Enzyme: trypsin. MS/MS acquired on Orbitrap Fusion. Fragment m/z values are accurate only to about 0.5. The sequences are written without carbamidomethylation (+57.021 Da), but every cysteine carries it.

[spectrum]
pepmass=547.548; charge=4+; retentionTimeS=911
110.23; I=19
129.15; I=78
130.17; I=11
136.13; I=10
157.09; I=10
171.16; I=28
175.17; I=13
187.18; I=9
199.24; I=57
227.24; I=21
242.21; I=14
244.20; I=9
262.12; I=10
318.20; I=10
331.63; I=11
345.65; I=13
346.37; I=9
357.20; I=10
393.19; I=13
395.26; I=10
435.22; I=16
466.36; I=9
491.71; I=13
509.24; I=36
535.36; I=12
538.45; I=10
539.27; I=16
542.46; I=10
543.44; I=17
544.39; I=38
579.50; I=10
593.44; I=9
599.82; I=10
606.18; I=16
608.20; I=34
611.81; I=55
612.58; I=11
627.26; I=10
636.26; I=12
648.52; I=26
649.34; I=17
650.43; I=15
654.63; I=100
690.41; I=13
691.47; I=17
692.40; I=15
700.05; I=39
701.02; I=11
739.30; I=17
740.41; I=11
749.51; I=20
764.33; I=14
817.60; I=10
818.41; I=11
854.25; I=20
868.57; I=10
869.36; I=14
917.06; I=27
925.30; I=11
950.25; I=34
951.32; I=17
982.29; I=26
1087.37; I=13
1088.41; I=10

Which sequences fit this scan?
LLKPTHVVLVHGEQNEMSR - 99%

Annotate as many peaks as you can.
{"110.23": "H immonium", "157.09": "y1-H2O", "175.17": "y1", "199.24": "a2", "227.24": "b2", "244.20": "y2-H2O", "262.12": "y2", "393.19": "y3", "395.26": "b7^2+", "435.22": "b4-NH3", "535.36": "b5-H2O or y9-H2O^2+", "544.39": "y9^2+", "579.50": "y15^3+", "611.81": "y16^3+", "636.26": "y5", "654.63": "y17^3+", "690.41": "b6", "700.05": "y12^2+", "749.51": "y13^2+", "764.33": "y6", "868.57": "y15^2+", "917.06": "y16^2+", "950.25": "y8", "951.32": "y8 iso1", "1087.37": "y9", "1088.41": "y9 iso1"}